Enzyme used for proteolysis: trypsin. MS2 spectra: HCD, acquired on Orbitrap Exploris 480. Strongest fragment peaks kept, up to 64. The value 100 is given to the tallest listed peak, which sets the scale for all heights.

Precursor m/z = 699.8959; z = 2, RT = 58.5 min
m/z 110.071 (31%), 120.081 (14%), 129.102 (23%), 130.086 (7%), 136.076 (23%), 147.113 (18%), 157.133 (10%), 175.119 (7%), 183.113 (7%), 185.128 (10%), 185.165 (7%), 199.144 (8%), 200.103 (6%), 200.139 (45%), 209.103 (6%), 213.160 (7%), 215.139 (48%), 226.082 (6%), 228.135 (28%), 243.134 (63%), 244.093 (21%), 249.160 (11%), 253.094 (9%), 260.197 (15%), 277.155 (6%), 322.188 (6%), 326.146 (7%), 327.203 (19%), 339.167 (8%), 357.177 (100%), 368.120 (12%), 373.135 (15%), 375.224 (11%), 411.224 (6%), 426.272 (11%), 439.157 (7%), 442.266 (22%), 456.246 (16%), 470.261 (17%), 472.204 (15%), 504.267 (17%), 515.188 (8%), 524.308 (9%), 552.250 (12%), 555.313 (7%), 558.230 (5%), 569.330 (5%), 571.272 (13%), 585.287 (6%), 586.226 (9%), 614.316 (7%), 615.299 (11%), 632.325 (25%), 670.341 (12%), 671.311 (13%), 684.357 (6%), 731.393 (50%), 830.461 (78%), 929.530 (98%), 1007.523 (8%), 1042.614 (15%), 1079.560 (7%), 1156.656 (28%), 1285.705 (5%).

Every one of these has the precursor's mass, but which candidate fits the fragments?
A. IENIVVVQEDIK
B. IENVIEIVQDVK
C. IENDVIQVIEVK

A fits best.

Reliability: confident, 99%
Marked peaks: 147.113 y1+, 260.197 y2+, 375.224 y3+, 504.267 y4+, 632.325 y5+, 731.393 y6+, 830.461 y7+, 929.530 y8+, 1042.614 y9+, 1156.656 y10+, 1285.705 y11+, 243.134 b2+, 357.177 b3+, 470.261 b4+, 569.330 b5+, 129.102 y1-H2O+, 130.086 y1-NH3+, 614.316 y5-H2O+, 615.299 y5-NH3+, 339.167 b3-H2O+, 215.139 a2+, 442.266 a4+, 185.165 int(IV-CO), 199.144 int(VV), 200.139 int(NI-CO), 213.160 int(IV), 226.082 int(EN-H2O), 228.135 int(NI), 244.093 int(EN), 327.203 int(NIV), 373.135 int(QED), 426.272 int(NIVV), 456.246 int(ENIV), 472.204 int(VQED)